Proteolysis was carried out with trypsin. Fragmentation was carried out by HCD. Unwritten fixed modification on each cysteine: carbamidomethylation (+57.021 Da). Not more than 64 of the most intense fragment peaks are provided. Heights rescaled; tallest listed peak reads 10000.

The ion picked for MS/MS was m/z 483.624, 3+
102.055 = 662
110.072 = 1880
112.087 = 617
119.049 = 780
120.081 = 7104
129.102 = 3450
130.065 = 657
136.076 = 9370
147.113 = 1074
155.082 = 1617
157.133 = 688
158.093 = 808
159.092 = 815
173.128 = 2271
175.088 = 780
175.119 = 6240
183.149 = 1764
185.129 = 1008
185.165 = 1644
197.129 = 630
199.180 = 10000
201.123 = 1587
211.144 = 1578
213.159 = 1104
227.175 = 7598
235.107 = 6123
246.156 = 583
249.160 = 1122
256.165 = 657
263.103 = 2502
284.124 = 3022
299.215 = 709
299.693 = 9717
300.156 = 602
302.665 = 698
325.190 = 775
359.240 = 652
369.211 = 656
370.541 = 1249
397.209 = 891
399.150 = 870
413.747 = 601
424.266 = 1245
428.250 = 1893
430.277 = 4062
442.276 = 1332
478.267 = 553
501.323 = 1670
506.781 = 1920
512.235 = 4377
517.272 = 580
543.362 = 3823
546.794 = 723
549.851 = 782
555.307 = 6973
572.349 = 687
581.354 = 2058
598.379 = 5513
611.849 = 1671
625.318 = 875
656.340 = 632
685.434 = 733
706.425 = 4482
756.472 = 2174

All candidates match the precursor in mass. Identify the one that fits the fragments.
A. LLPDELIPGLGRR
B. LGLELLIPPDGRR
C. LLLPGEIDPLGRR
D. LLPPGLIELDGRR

C. b and y ions matched to peaks: 4 for A, 1 for B, 10 for C and 3 for D.

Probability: 99%
Peak identities: 102.055 is immonium E | 112.087 is immonium R-NH3 | 158.093 is y1-NH3 | 175.119 is y1 | 199.180 is a2 | 227.175 is b2 | 284.124 is int. PGE | 299.693 is y5^2 | 300.156 is int. GEI | 370.541 is y10^3 | 397.209 is int. LPGE | 413.747 is y7^2 | 424.266 is int. PLGR | 478.267 is y8^2 | 501.323 is y4 | 506.781 is y9^2 | 512.235 is int. PGEID | 546.794 is y10-NH3^2 | 555.307 is y10^2 | 581.354 is y5-NH3 | 598.379 is y5 | 611.849 is y11^2